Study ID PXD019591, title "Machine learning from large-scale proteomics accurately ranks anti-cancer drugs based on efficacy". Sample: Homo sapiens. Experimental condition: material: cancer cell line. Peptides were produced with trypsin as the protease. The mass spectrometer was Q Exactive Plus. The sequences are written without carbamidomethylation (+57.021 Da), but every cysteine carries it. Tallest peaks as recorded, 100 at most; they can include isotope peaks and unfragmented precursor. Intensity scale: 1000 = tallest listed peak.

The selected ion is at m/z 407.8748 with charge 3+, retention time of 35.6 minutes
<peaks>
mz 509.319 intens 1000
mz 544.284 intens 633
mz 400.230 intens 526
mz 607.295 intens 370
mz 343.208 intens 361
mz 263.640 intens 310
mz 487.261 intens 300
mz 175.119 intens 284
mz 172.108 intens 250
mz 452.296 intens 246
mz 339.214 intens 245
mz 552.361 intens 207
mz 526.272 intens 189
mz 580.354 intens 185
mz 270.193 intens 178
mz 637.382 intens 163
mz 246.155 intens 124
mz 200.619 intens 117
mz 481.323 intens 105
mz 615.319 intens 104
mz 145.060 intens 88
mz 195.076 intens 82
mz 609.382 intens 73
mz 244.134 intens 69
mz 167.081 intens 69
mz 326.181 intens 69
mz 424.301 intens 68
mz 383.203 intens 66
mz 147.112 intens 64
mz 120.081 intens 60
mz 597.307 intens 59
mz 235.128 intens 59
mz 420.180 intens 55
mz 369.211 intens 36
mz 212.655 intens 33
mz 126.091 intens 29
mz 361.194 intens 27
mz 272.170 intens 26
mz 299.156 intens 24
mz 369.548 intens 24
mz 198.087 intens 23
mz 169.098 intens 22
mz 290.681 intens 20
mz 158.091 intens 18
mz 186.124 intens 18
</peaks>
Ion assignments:
  175.119 y1
  272.170 y2
  400.230 y3
  200.619 y3(2+)
  343.208 b3
  172.108 b3(2+)
  158.091 y1-NH3
  383.203 y3-NH3
  169.098 b2-H2O
  326.181 b3-NH3
Peptide: SVRQIGT[+79.9663]QPR
Certainty: 0.80